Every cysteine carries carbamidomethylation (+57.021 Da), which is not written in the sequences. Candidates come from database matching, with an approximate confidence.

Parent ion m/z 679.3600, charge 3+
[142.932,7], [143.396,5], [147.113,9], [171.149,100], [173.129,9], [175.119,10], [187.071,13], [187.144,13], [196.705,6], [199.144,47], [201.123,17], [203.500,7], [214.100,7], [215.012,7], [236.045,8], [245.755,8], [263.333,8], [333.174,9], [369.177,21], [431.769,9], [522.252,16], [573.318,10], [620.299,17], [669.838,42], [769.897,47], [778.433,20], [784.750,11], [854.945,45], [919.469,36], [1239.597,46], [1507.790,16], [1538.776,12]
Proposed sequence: VVEGLSIVSNMEKKGSSSGK, very likely
Mods: none | Precursor mass error: -1.9 ppm | Backbone bonds with an ion: 8 of 19 | Protein match: Peptidyl-prolyl cis-trans isomerase (PPIA, B9EPT4) | Residues: 132-151 | Organism: Salmo salar
Peaks accounted for: y1 147.113, y6 522.252, y8 778.433, y12 1239.597, y12 2+ 620.299, y13 2+ 669.838, y15 1538.776, y15 2+ 769.897, y17 2+ 854.945, y18 2+ 919.469, b2 199.144, a2 171.149, internal LS-CO 173.129, internal EG 187.071, internal LS 201.123

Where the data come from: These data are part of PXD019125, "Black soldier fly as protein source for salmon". Sample organism: Salmo salar. The study tested how diets with graded levels of black soldier fly larvae meal or paste, replacing part of the protein of a fishmeal and plant protein control diet, affect gut health, immune response and the skin mucus proteome of pre-smolt Atlantic salmon. Seven diets (two controls, three larvae meal levels, two larvae paste levels) were fed to triplicate tanks for seven weeks, and skin mucus from three fish per diet was analysed by label-free proteomics. The sample: material: skin mucus; time: 7 weeks of feeding. Digest: trypsin. Fragment spectra were generated by HCD and measured on Q Exactive.